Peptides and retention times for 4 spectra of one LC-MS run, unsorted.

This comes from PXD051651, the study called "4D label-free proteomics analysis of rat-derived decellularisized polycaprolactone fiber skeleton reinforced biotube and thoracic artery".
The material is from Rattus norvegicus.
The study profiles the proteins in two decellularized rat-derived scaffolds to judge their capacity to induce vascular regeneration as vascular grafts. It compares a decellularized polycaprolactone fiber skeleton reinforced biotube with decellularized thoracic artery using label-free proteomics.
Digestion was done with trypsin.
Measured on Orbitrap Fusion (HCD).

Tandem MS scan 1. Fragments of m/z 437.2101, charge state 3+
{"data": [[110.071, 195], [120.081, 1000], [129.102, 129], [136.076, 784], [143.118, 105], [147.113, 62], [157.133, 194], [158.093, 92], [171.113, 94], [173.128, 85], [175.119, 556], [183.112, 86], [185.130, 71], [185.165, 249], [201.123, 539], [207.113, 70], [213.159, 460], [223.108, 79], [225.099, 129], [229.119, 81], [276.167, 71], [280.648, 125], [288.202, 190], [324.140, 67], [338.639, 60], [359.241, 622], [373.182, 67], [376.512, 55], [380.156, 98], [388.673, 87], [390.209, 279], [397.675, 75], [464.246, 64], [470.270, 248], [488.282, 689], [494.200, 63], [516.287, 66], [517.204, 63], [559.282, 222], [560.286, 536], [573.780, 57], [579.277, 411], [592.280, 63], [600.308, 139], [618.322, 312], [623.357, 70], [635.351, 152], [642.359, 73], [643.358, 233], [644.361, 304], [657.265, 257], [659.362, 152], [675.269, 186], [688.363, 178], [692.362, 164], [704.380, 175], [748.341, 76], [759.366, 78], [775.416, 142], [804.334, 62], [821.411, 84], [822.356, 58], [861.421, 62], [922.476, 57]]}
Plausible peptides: {"YSHEGTFEAIR": 0.99}
Assigned peaks: immonium H (110.071), immonium F (120.081), immonium Y (136.076), int(AI-28) (157.133), y1-17 (158.093), y1 (175.119), int(AI) (185.130), a2 (223.108), int(SH) (225.099), y2 (288.202), y3 (359.241), y4-18 (470.270), y4 (488.282), b4 (517.204), y10^2+ (573.780), y5-17 (618.322), y5 (635.351), b6-18 (657.265), b6 (675.269), y7-18 (775.416), b7-18 (804.334)
Recorded at 18.0 min

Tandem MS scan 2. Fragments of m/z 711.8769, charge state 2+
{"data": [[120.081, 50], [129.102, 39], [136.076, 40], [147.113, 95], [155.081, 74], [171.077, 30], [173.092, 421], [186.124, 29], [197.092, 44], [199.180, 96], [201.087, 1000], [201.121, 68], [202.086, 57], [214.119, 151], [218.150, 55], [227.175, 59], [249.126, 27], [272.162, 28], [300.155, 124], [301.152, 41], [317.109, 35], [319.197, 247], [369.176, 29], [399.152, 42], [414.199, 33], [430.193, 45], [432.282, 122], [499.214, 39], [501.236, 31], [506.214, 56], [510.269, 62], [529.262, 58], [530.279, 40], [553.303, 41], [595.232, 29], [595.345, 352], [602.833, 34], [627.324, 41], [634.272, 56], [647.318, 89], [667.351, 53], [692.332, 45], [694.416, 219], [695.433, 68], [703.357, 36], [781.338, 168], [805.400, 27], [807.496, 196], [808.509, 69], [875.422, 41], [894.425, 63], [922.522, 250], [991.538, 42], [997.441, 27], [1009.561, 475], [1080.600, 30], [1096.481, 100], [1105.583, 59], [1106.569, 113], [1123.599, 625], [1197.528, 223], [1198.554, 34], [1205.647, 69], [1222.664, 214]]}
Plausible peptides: {"AEVNSDLVYITAK": 0.99}
Assigned peaks: y1-18 (129.102), immonium Y (136.076), y1 (147.113), a2 (173.092), int(VN-28) (186.124), b2 (201.087), y2-17 (201.121), int(VN) (214.119), y2 (218.150), a3 (272.162), b3 (300.155), int(VNS) (301.152), int(NSD) (317.109), y3 (319.197), b4 (414.199), int(EVNS) (430.193), y4 (432.282), b5 (501.236), y10-18^2+ (553.303), y5 (595.345), y11-18^2+ (602.833), y12-18^2+ (667.351), y6 (694.416), precursor-17^2+ (703.357), y7 (807.496), y8 (922.522), y9-18 (991.538), y9 (1009.561), y10-18 (1105.583), y10-17 (1106.569), y10 (1123.599), y11-17 (1205.647), y11 (1222.664)
Recorded at 51.8 min

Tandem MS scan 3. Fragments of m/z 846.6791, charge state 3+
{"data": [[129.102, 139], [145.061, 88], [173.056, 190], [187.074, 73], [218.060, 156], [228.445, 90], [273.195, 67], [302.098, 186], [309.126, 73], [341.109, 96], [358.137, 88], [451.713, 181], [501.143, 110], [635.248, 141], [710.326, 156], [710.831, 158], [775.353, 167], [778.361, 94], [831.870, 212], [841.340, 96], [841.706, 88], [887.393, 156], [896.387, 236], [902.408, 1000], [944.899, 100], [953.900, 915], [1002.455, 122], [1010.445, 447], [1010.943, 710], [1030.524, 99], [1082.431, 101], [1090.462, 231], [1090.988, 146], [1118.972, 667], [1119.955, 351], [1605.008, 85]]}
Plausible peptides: {"DGEGC[+57.0215]IDENEC[+57.0215]QTKPGIC[+57.0215]ENGR": 0.99}
Assigned peaks: a2 (145.061), b2 (173.056), int(GC[+57.0215]) (218.060), b3 (302.098), y5-18^2+ (309.126), b4-18 (341.109), y8^2+ (451.713), b5-18 (501.143), y5 (635.248), y12^2+ (710.326), y12^2+ M+1 (710.831), y14^2+ (831.870), y15-18^2+ (887.393), y15^2+ (896.387), y8 (902.408), y16-18^2+ (944.899), y16^2+ (953.900), y17^2+ (1010.445), y17^2+ M+1 (1010.943), y9 (1030.524), y18^2+ (1090.462), y19^2+ (1118.972)
Recorded at 18.9 min

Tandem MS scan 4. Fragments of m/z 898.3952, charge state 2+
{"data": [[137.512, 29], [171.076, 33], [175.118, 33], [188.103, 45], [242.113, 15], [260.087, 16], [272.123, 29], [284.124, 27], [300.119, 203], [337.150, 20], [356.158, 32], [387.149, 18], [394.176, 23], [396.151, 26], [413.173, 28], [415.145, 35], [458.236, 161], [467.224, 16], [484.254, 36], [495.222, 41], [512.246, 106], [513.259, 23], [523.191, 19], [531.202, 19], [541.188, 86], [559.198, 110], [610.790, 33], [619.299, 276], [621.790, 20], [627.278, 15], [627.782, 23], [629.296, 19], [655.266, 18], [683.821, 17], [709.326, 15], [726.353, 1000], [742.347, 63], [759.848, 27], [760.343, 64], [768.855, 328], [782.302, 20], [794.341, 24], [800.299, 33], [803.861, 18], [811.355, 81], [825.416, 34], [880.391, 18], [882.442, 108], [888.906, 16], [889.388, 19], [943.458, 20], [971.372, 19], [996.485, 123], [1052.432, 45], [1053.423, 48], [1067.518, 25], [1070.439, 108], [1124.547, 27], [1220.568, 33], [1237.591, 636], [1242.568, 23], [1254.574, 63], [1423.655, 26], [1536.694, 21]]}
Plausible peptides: {"DGSP[+15.9949]GEP[+15.9949]GANGVPGNPGER": 0.90}
Assigned peaks: int(P[+15.9949]G) (171.076), y1 (175.118), int(P[+15.9949]GA) (242.113), b3 (260.087), int(PGE) (284.124), int(P[+15.9949]GE) (300.119), int(P[+15.9949]GAN) (356.158), int(SP[+15.9949]GE) (387.149), y4 (458.236), int(P[+15.9949]GANGV) (512.246), a6 (531.202), b6-18 (541.188), b6 (559.198), y13-17^2+ (610.790), y13^2+ (619.299), y6 (629.296), y14^2+ (683.821), y7-17 (709.326), y7 (726.353), y16-18^2+ (759.848), y16-17^2+ (760.343), y16^2+ (768.855), b9-18 (782.302), b9 (800.299), y17-17^2+ (803.861), y8 (825.416), y9 (882.442), precursor-18^2+ (889.388), b11 (971.372), y10 (996.485), b12-18 (1052.432), y11 (1067.518), b12 (1070.439), y12 (1124.547), y13-17 (1220.568), y13 (1237.591), y15 (1423.655), y16 (1536.694)
Recorded at 12.7 min